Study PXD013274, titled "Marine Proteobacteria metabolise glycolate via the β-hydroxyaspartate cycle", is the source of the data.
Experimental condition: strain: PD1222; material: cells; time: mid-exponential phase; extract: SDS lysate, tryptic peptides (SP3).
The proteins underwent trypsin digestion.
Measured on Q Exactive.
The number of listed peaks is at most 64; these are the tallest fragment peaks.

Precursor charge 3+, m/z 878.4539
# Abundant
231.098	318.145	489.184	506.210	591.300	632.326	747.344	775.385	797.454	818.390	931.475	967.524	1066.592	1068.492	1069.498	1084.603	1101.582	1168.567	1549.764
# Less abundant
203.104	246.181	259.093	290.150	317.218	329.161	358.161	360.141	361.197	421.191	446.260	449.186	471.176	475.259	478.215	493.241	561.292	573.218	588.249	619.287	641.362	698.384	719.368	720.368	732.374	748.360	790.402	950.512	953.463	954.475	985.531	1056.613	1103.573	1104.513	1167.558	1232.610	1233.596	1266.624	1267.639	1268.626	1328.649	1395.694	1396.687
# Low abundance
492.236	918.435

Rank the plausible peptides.
KLAQEAGVSTVPGYMGLIADADEAVK (prob. 99%)

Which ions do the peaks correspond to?
m/z 246.181: y2
m/z 317.218: y3
m/z 318.145: int. PGY
m/z 446.260: y4
m/z 449.186: int. PGYM
m/z 506.210: int. PGYMG
m/z 561.292: y5
m/z 632.326: y6
m/z 641.362: b6
m/z 698.384: b7
m/z 747.344: y7
m/z 775.385: y15^2
m/z 797.454: b8
m/z 818.390: y8
m/z 931.475: y9
m/z 967.524: b10-H2O
m/z 985.531: b10
m/z 1056.613: a11
m/z 1066.592: b11-H2O
m/z 1084.603: b11
m/z 1101.582: y11
m/z 1232.610: y12
m/z 1395.694: y13
m/z 1549.764: y15
Looks chimeric with: TEEEVVDYAVQMWR (2+), giving b2 231.098, b3 360.141, y2 361.197, b4 489.184, y3 492.236, b5 588.249, y5 719.368, y6 790.402, y7 953.463, y8 1068.492, y9 1167.558